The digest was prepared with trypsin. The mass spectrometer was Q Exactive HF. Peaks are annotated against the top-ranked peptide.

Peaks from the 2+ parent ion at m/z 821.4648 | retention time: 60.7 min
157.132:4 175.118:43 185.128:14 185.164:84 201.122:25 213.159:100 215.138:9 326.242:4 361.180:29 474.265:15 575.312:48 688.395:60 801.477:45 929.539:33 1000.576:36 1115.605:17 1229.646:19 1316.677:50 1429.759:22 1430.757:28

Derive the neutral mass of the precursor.
Result 1640.915 Da; calc: (m/z − 1.00728) × 2.

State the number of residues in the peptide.
The peptide is 15 residues long.

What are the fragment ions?
175.118 = y1, 361.180 = y3, 474.265 = y4, 575.312 = y5, 688.395 = y6, 801.477 = y7, 929.539 = y8, 1000.576 = y9, 1115.605 = y10, 1229.646 = y11, 1316.677 = y12, 1429.759 = y13, 213.159 = b2, 326.242 = b3, 185.164 = a2, 201.122 = LS internal, 215.138 = LT internal, 1430.757 = y13 13C

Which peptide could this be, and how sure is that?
{"LVLSNDAQILTLGER": "firm, 99%"}